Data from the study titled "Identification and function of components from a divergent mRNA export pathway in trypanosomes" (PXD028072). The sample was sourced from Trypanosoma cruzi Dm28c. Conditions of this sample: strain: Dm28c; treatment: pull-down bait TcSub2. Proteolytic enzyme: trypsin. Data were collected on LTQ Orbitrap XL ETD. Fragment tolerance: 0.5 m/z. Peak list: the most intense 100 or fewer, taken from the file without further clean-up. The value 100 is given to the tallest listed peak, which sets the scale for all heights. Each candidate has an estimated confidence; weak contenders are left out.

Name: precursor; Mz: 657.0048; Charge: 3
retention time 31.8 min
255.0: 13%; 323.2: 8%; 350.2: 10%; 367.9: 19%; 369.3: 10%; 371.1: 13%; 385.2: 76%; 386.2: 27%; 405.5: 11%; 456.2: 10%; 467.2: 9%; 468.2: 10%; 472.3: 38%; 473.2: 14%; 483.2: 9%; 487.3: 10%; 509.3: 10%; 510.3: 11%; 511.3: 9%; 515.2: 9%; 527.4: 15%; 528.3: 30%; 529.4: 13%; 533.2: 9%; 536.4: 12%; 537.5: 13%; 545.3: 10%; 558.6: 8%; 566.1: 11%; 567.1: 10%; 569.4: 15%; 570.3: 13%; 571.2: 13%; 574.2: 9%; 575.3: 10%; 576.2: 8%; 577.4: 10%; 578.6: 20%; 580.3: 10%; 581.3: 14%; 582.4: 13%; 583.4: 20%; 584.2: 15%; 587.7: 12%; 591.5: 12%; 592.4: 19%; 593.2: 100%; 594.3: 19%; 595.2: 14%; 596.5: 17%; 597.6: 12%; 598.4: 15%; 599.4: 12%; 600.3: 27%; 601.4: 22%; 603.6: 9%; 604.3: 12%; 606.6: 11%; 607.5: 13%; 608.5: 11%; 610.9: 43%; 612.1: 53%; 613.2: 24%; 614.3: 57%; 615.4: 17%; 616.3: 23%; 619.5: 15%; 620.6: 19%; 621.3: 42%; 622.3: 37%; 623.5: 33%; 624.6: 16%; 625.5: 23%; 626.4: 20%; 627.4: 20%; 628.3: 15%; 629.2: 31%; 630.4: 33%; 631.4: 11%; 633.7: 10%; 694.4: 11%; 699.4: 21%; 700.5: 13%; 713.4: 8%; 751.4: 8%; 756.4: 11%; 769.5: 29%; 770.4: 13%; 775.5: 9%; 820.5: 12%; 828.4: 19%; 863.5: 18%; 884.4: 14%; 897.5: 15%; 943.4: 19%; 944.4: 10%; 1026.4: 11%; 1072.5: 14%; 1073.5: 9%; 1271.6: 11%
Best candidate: ERLEQLQEDEVKNNPK
Confidence in the match: secure, 99%
Modifications: none; Calculated mass: 1967.9912 Da; Explained intensity: 26%; Taxon: Trypanosoma cruzi; Order taken from the database: R2-E4, Q5-L6, P15-K16
Annotated peaks:
385.2  b6^2+
472.3  y4
473.2  y4 iso1
528.3  b4
529.4  b4 iso1
571.2  b9^2+
583.4  y5-NH3
600.3  y5
614.3  y15^3+
699.4  y6
700.5  y6 iso1
769.5  b6
770.4  b6 iso1
828.4  y7
863.5  b14^2+
897.5  b7
943.4  y8
944.4  y8 iso1
1072.5  y9
1073.5  y9 iso1